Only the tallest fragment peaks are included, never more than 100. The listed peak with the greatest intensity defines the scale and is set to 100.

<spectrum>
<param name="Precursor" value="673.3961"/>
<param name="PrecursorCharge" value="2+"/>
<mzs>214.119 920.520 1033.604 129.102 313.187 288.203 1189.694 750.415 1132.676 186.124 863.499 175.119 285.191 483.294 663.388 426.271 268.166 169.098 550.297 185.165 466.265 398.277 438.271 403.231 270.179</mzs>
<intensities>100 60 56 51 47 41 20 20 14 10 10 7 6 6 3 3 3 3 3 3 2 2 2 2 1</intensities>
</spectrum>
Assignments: 129.10 a1 | 175.12 y1 | 186.12 a2 | 214.12 b2 | 285.19 a3 | 288.20 y2 | 313.19 b3 | 398.28 a4 | 403.23 y3 | 426.27 b4 | 483.29 b5 | 550.30 y4 | 663.39 y5 | 750.42 y6 | 863.50 y7 | 920.52 y8 | 1033.60 y9 | 1132.68 y10 | 1189.69 y11
Proposed sequence: [Carbamidomethyl]-VGVIGLSLFDLR
ID confidence: 85%
PTMs: carbamidomethylation on the N-terminus; Chemical formula: C62H104N16O17; Error: +0.8 ppm; Intensity explained: 97%; Taxon: Verticillium dahliae; Stretches of unproven order: none

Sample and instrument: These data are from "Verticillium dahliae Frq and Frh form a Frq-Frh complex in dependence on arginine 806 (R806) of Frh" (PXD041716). The analysed material came from Verticillium dahliae JR2. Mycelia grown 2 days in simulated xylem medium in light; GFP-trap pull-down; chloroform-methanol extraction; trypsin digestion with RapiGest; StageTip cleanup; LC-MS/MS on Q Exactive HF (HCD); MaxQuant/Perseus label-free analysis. Experimental condition: strain: JR2; material: mycelium; medium: simulated xylem medium; time: 2 days; extract: GFP pull-down eluate. Proteolytic enzyme: trypsin. Source instrument: Q Exactive HF. Fragments with a clear isotope pattern were recalculated as singly charged ions.